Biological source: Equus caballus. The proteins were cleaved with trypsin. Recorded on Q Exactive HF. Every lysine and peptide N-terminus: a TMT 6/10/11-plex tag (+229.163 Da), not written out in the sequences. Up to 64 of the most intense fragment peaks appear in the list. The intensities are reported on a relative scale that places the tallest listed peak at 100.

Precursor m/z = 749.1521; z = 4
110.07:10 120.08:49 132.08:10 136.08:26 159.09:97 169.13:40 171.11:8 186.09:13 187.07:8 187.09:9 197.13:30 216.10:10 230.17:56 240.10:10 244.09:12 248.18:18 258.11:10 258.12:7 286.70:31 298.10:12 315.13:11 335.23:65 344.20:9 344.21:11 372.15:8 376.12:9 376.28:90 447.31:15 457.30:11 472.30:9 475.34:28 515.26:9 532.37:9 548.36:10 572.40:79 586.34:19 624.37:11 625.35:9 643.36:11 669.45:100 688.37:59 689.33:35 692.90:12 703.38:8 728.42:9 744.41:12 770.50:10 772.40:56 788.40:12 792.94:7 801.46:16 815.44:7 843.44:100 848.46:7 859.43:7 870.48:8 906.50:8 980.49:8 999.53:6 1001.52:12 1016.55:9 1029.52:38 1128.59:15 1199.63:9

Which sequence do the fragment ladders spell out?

The precursor m/z of 749.1521 at charge 4+ translates to a neutral mass of 2992.579 Da.

y ladder, starting at 19.018 for water plus a proton, read from the C-terminus:
y1 376.28: +357.26 = K(+229.16)
y2 475.34: +99.06 = V
y3 572.40: +97.06 = P
y4 669.45: +97.05 = P
y5 770.50: +101.05 = T
The gap from the last y ion to the whole peptide (MH+) is 2223.09, which corresponds to an unread stretch

b series, read from the N-terminus, beginning at a proton (1.007):
b1 344.21: +343.20 = N with the terminal +229.16
b2 457.30: +113.09 = L/I
b3 586.34: +129.04 = E
b4 643.36: +57.02 = G
b5 772.40: +129.04 = E
b6 843.44: +71.04 = A
b7 1029.52: +186.08 = W
b8 1128.59: +99.07 = V
b9 1199.63: +71.04 = A

Given the precursor mass, the b ion at 1199.63 and the y ion at 770.50 break bonds that are 1024.46 apart: an unread stretch

Result: NLEGEAWVA{1024.46}TPPVK, incomplete where a mass is shown. L = Leu or Ile.

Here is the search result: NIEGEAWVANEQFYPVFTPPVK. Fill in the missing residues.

1024.46: NEQFYPVF, 1024.465 by calculation
Calculated mass 2992.574 Da; observed 2992.579 Da.

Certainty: very likely, 90%
Assigned peaks: y4 = 669.45 | b6 = 843.44 | imm(W) = 159.09 | y1 = 376.28 | y3 = 572.40 | y4++ = 335.23 | b5 = 772.40 | whole tag = 230.17 | imm(F) = 120.08 | int(PV-CO) = 169.13 | b7 = 1029.52 | y3++ = 286.70 | int(PV) = 197.13 | y2 = 475.34 | imm(Y) = 136.08 | b3 = 586.34 | b8 = 1128.59 | int(AN) = 186.09 | int(NE) = 244.09 | a5 = 744.41 | a7 = 1001.52 | b4 = 643.36 | b2 = 457.30 | int(ANE) = 315.13 | b1 = 344.21 | int(EQ) = 258.11 | int(EQ-H2O) = 240.10 | y5 = 770.50 | int(NE-CO) = 216.10 | b9 = 1199.63 | int(PVF) = 344.20 | b4-H2O = 625.35 | int(VA) = 171.11 | int(NEQ) = 372.15 | int(EG) = 187.07 | int(AW) = 258.12 | a6 = 815.44